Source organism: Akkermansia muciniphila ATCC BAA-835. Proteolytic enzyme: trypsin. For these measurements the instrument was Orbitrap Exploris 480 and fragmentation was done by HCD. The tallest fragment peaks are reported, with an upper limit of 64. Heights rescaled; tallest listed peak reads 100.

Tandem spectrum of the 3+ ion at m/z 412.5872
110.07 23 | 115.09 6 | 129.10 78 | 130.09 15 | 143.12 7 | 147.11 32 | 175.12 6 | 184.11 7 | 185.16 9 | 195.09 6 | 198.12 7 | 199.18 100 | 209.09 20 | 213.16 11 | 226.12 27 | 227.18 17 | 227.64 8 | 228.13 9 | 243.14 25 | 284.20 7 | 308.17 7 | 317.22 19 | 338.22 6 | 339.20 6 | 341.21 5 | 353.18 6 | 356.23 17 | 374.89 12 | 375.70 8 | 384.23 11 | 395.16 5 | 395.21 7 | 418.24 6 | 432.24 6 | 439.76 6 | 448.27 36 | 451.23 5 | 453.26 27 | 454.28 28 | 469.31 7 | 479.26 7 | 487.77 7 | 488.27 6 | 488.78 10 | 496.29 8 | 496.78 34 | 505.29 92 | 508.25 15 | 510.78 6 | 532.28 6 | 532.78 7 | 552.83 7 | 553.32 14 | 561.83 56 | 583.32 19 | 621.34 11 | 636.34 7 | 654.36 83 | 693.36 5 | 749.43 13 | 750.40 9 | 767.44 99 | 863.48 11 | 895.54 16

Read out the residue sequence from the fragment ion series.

The precursor ion (m/z 412.5872, charge 3+) has a neutral mass of 1234.740 Da.

y series read C-terminus first; origin at water plus a proton (19.018):
y1 147.11: +128.09 = K
y3 317.22: +170.11 = possibly A + V, or G + L/I (order not shown)
y4 454.28: +137.06 = H
y5 583.32: +129.04 = E
y6 654.36: +71.04 = A
y7 767.44: +113.08 = L/I
y8 895.54: +128.10 = K
The gap from the last y ion to the whole peptide (MH+) is 340.21, which corresponds to an unassigned stretch

b ions, from the N-terminus, starting at a proton (1.007):
b2 227.18: +226.17 = perhaps L/I + L/I
b3 341.21: +114.03 = N
b4 469.31: +128.10 = K

Reading, N- to C-terminus: [226.17]NKLAEH[170.11]K (unresolved stretches are given as masses). L stands for leucine or isoleucine, which have the same mass.

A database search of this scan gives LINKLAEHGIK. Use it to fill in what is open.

226.17 = LI (calculated 226.168)
170.11 = GI (calculated 170.106)
Calculated mass 1234.740 Da; observed 1234.740 Da.

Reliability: almost certain, 99%
Peaks accounted for: 147.11 (y1), 317.22 (y3), 454.28 (y4), 227.64 (y4++), 583.32 (y5), 654.36 (y6), 767.44 (y7), 895.54 (y8), 448.27 (y8++), 505.29 (y9++), 561.83 (y10++), 374.89 (y10+++), 227.18 (b2), 341.21 (b3), 469.31 (b4), 488.78 (b9++), 129.10 (y1-H2O), 130.09 (y1-NH3), 636.34 (y6-H2O), 749.43 (y7-H2O), 439.76 (y8-NH3++), 496.78 (y9-NH3++), 552.83 (y10-H2O++), 553.32 (y10-NH3++), 199.18 (a2), 195.09 (internal HG), 228.13 (internal IN), 243.14 (internal NK), 308.17 (internal HGI), 356.23 (internal INK), 110.07 (immonium H)